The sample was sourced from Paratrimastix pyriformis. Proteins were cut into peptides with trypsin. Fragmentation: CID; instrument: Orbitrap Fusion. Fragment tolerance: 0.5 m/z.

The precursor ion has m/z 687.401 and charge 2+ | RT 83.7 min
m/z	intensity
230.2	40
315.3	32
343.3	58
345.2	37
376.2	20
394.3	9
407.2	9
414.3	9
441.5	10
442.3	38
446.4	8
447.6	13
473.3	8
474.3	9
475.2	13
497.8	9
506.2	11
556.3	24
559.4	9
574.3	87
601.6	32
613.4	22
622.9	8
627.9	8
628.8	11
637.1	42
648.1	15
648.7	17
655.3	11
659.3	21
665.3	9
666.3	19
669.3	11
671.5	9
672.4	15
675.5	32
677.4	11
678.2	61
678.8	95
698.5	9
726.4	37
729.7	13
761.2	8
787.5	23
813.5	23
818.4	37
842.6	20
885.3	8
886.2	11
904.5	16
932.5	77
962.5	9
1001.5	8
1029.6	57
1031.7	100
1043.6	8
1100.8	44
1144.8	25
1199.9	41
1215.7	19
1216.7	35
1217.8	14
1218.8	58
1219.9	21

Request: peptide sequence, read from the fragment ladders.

Converting the precursor at m/z 687.401 (2+) to neutral mass gives 1372.787 Da.

Starting from water plus a proton (19.018), the y series reads from the C-terminus:
y? 345.2: +326.2 = perhaps Y + Y
y? 474.3: +129.1 = E
y? 818.4: +344.1 = an open gap
y? 932.5: +114.1 = N
y? 1031.7: +99.2 = V
MH+ - last y ion: 342.1 = L/I with the terminal +229.16

Reading from the N-terminal end, the b series starts at a proton (1.007):
b1 343.3: +342.3 = L/I with the terminal +229.16
b2 442.3: +99.0 = V
b3 556.3: +114.0 = N
b4 613.4: +57.1 = G
b5 726.4: +113.0 = L/I
b6 813.5: +87.1 = S
b8 1029.6: +216.1 = tentatively D + T, or E + S, order unknown
Last b ion to whole peptide (MH+, less water): 326.2 = perhaps Y + Y

From b 813.5, y 474.3 and the neutral mass: 87.0 = S

The steps fix (tmt)-LVNGLSSE(326.2 Da), where a mass stands for residues that they leave open. I and L are not distinguished.

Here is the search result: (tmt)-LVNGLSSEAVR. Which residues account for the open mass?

AVR accounts for the 326.2 gap (calc. 326.207).
The peptide's calculated mass is 1372.788 Da.

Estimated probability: 0.99
Ions assigned: 315.3: a1; 343.3: b1; 345.2: y3; 414.3: a2; 442.3: b2; 474.3: y4; 556.3: b3; 613.4: b4; 678.2: precursor-H2O^2+; 726.4: b5; 813.5: b6; 818.4: y8; 932.5: y9; 1029.6: b8; 1031.7: y10